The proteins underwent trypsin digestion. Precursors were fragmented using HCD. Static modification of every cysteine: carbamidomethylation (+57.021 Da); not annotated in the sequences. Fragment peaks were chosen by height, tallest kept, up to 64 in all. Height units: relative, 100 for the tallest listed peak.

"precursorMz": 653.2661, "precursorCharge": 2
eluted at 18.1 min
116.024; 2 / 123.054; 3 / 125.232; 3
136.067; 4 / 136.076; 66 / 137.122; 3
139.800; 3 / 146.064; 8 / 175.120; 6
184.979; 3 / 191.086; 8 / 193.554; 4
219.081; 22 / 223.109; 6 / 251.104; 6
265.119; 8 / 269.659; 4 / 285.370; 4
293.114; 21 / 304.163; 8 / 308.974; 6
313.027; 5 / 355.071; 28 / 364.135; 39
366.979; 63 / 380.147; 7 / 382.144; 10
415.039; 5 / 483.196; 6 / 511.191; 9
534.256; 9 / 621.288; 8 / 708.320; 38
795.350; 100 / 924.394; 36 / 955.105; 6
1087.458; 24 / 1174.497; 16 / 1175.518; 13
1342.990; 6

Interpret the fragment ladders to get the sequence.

Precursor m/z 653.2661 at 2+ works out to 1304.518 Da neutral mass.

Stepping through the y ions from the C-terminus, beginning from water plus a proton (19.018):
y1 175.120: +156.102 = R
y2 304.163: +129.043 = E
y4 534.256: +230.093 = a gap (could be E + T, or M + V, in either order)
y5 621.288: +87.032 = S
y6 708.320: +87.032 = S
y7 795.350: +87.030 = S
y8 924.394: +129.044 = possibly E
y9 1087.458: +163.064 = Y
y10 1174.497: +87.039 = S
How far from the last y ion to MH+? 131.03 = M

The b-ion series, read from the N-terminus, with a start of 1.007 (one proton):
b2 219.081: +218.074 = a gap (could be A + M(+15.99), or M + S, in either order)
b3 382.144: +163.063 = Y
b4 511.191: +129.047 = possibly E

What the steps support is MSY<129.047>SSS<230.093>ER; they leave the rest open.

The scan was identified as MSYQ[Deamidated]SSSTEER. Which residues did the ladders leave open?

129.047 Da is Q[Deamidated], whose residues add up to 129.043.
230.093 Da is TE, whose residues add up to 230.090.
Calculated mass 1304.519 Da; observed 1304.518 Da.

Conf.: fairly confident
Identified fragments: 136.08 -> immonium Y; 175.12 -> y1; 191.09 -> a2; 219.08 -> b2; 223.11 -> internal SY-CO; 251.10 -> internal SY; 265.12 -> internal YQ[Deamidated]-CO; 293.11 -> internal YQ[Deamidated]; 304.16 -> y2; 364.14 -> b3-H2O; 380.15 -> internal SYQ[Deamidated]; 382.14 -> b3; 483.20 -> a4; 511.19 -> b4; 534.26 -> y4; 621.29 -> y5; 708.32 -> y6; 795.35 -> y7; 924.39 -> y8; 1087.46 -> y9; 1174.50 -> y10